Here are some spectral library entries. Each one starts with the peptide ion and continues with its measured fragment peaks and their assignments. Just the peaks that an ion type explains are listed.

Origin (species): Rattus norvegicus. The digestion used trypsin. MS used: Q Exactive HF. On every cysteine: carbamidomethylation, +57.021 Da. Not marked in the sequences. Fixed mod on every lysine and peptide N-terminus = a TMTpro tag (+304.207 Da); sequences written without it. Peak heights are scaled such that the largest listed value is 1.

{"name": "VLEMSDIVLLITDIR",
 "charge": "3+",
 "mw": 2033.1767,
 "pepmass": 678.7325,
 "moz": [158.092,175.119,185.165,199.180,201.123,203.066,213.160,227.175,229.118,271.176,288.203,305.214,316.096,330.166,334.107,376.288,403.230,404.283,443.250,487.250,504.278,517.367,617.362,646.410,730.446,777.450,843.529,846.471,864.482,942.598,961.498,979.509,1055.682,1064.596,1092.593,1170.712,1191.661,1257.745],
 "int": [0.014,0.098,0.032,0.034,0.034,0.016,0.031,0.033,0.018,0.027,0.463,0.031,0.035,0.016,0.031,0.013,0.049,0.111,0.013,0.015,0.097,0.116,0.287,0.528,0.367,0.167,0.408,0.063,0.073,0.236,0.083,1.000,0.025,0.032,0.257,0.026,0.083,0.022],
 "ion": ["y1-NH3","y1","int(IV-CO)","int(LL-CO)","int(DI-CO)","int(SD)","int(IV)","int(LL)","int(DI)","y2-NH3","y2","cleaved tag","int(MSD-H2O)","int(ITD)","int(MSD)","a1","y3","b1","int(LITD)","y4-NH3","y4","b2","y5","b3","y6","b4","y7","b5-H2O","b5","y8","b6-H2O","b6","y9","a7","b7","y10","b8","y11"]}
Estimated confidence: 99%

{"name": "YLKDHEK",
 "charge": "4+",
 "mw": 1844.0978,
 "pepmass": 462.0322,
 "moz": [110.071,136.076,305.214,440.283,451.320,468.278,548.337,580.362,717.422,832.449,1013.664,1128.690,1247.741,1264.748,1394.793,1845.105],
 "int": [0.850,0.036,0.197,0.059,0.390,0.216,0.048,0.424,0.194,0.087,0.189,1.000,0.038,0.130,0.082,0.232],
 "ion": ["imm. H","imm. Y","cleaved tag","a1","y1","b1","int(KD)","y2","y3","y4","b3","b4","b5-H2O","y5","b6","parent"]}
Estimated confidence: 90%
Close rivals: YKLDHEK [5%]

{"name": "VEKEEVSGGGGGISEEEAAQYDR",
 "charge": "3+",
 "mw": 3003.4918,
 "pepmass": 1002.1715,
 "moz": [175.119,305.214,376.288,404.283,453.209,533.325,581.268,652.305,723.342,852.384,965.626,981.427,1094.670,1110.470,1195.717,1197.501,1223.712,1294.786,1310.589,1322.781,1367.607,1409.813,1466.835,1481.649,1523.855,1538.669,1580.876,1595.693,1637.898,1682.725,1694.920,1780.008,1781.793,1808.004,1895.036,1910.837,2024.079,2039.881,2125.139,2153.122,2282.163,2353.199,2424.240,2472.179,2583.207,2601.224],
 "int": [0.833,0.157,0.119,0.346,0.131,0.195,0.168,0.221,0.515,0.380,0.122,0.427,0.289,0.234,0.167,0.770,1.000,0.193,0.130,0.770,0.190,0.418,0.257,0.240,0.247,0.264,0.229,0.533,0.243,0.825,0.668,0.185,0.279,0.496,0.187,0.168,0.195,0.094,0.112,0.226,0.280,0.191,0.134,0.270,0.095,0.409],
 "ion": ["y1","cleaved tag","a1","b1","y3","b2","y4","y5","y6","y7","b3","y8","b4","y9","a5","y10","b5","a6","y11","b6","y12","b7","b8","y14","b9","y15","b10","y16","b11","y17","b12","a13","y18","b13","b14","y19","b15","y20","a16","b16","b17","b18","b19","y21","y22-H2O","y22"]}
Estimated confidence: 99%

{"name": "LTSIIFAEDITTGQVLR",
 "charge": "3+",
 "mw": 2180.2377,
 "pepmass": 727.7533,
 "moz": [120.081,175.119,305.215,418.299,572.351,588.368,606.378,673.400,691.467,701.452,719.463,774.447,832.547,887.531,979.615,1002.557,1131.601,1202.640,1294.717,1349.705],
 "int": [1.000,0.137,0.146,0.159,0.160,0.110,0.288,0.216,0.078,0.103,0.698,0.472,0.693,0.214,0.108,0.246,0.213,0.159,0.228,0.107],
 "ion": ["imm. F","y1","cleaved tag","b1","y5","b3-H2O","b3","y6","a4","b4-H2O","b4","y7","b5","y8","b6","y9","y10","y11","b9","y12"]}
Estimated confidence: 99%